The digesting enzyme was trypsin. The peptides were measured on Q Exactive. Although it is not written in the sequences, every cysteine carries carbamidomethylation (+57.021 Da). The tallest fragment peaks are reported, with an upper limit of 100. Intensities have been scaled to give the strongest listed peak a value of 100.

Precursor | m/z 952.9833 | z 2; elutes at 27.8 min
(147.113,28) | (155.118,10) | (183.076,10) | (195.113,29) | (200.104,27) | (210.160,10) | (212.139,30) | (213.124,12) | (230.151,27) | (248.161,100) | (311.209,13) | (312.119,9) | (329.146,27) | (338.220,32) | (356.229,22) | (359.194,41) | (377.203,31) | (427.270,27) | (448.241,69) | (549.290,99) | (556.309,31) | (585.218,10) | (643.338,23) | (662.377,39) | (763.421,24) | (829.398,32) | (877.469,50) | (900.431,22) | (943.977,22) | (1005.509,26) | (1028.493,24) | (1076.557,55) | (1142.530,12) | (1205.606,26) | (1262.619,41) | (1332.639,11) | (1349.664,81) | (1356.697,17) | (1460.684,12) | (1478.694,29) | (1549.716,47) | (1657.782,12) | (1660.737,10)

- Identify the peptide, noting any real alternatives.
  KVQAESGEAQNTLTAETK
Confidence: 0.99

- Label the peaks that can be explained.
  147.113: y1
200.104: internal-QA
210.160: b2-H2O
230.151: y2-H2O
248.161: y2
329.146: internal-QAE
338.220: b3-H2O
356.229: b3
359.194: y3-H2O
377.203: y3
427.270: b4
448.241: y4
549.290: y5
556.309: b5
643.338: b6
662.377: y6
763.421: y7
829.398: b8
877.469: y8
900.431: b9
943.977: precursor-H2O++
1005.509: y9
1028.493: b10
1076.557: y10
1142.530: b11
1205.606: y11
1262.619: y12
1332.639: y13-NH3
1349.664: y13
1356.697: b13
1460.684: y14-H2O
1478.694: y14
1549.716: y15
1657.782: b16
1660.737: y16-NH3

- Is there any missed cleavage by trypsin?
  After K1; 1 in total.

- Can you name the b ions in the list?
  b3, b4, b5, b6, b8, b9, b10, b11, b13 and b16.

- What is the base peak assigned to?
  m/z 248.161: y2, the last 2 residues (TK), charge 1+.